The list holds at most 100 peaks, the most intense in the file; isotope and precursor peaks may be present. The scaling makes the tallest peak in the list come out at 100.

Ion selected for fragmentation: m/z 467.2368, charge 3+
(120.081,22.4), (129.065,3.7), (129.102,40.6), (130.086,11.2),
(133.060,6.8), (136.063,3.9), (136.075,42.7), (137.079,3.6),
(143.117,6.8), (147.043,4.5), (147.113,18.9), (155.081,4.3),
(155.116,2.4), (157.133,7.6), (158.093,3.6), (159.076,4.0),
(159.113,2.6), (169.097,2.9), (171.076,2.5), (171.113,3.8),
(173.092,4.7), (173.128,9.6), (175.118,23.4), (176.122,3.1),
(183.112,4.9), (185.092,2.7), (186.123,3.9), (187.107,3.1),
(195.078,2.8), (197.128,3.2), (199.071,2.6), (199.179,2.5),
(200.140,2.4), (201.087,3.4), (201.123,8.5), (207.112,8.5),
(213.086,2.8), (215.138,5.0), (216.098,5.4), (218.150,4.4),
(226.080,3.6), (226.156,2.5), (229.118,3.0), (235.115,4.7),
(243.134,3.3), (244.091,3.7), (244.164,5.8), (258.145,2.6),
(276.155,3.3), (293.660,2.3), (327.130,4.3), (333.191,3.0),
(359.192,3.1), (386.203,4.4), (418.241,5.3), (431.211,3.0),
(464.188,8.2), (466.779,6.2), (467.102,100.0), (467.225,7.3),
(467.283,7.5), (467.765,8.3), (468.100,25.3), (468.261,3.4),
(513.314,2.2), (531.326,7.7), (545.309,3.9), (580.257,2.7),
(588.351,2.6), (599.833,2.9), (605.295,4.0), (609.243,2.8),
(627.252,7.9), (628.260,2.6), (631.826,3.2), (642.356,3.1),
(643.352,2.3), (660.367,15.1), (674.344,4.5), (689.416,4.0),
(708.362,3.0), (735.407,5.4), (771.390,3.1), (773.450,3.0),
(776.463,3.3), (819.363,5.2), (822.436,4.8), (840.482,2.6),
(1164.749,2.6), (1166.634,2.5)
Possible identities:
- HPDNYIEIKDR: 0.99
Mods: none; Elemental formula: C61H94N18O20; Theoretical neutral mass: 1398.6892 Da; Mass error: -0.4 ppm; Share of listed intensity explained: 23%; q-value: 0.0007; Observed mass: 1398.689 Da
Labelled peaks: 136.075 imm. Y, 137.079 imm. Y 13C, 158.093 y1-NH3, 175.118 y1, 176.122 y1 13C, 235.115 b2, 327.130 internal-PDN, 418.241 y3, 464.188 b4, 513.314 y4-H2O, 531.326 y4, 609.243 b5-H2O, 627.252 b5, 628.260 b5 13C, 631.826 y10^2, 642.356 y5-H2O, 660.367 y5, 773.450 y6

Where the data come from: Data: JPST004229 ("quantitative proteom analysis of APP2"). The sample was prepared from Arabidopsis thaliana. Proteins were digested with trypsin. Instrument: Orbitrap Exploris 480, HCD.